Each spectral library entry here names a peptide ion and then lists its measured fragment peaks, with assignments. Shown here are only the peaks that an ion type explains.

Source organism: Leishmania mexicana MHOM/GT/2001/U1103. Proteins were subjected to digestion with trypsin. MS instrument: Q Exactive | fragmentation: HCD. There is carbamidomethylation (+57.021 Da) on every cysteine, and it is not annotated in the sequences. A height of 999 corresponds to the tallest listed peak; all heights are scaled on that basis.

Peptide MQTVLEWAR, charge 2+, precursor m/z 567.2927
185.165=158 [int. VL-CO]
201.123=342 [int. TV]
213.160=95 [int. VL]
215.139=84 [int. LE-CO]
229.131=79 [y2-NH3]
243.080=198 [b2-NH3]
243.134=77 [int. LE]
246.156=93 [y2]
258.124=83 [int. WA]
260.106=255 [b2]
314.207=75 [int. TVL]
343.143=135 [b3-H2O]
361.153=88 [b3]
415.208=141 [y3-NH3]
432.235=337 [y3]
443.250=56 [int. TVLE]
561.278=275 [y4]
674.362=580 [y5]
773.430=328 [y6]
874.477=999 [y7]
985.512=159 [y8-NH3]
1002.533=102 [y8]
Chance of being right: 0.99

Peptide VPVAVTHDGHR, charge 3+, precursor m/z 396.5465
195.088=131 [int. GH]
197.128=342 [b2]
201.124=27 [int. VT]
239.114=99 [int. TH]
253.093=91 [int. HD]
268.165=304 [int. PVA]
272.161=36 [int. AVT]
310.114=29 [int. HDG]
311.146=337 [y5++]
312.178=31 [y2]
352.171=43 [y3-NH3]
352.664=90 [y6-H2O++]
354.140=85 [int. THD]
361.669=400 [y6++]
363.522=33 [y10+++]
369.199=999 [y3]
411.204=161 [y7++]
446.723=282 [y8++]
467.200=29 [y4-NH3]
484.225=650 [y4]
496.256=52 [y9++]
604.257=38 [y5-NH3]
621.285=414 [y5]
704.324=104 [y6-H2O]
722.331=914 [y6]
821.403=310 [y7]
875.419=45 [y8-NH3]
892.438=330 [y8]
991.505=105 [y9]
Chance of being right: 0.99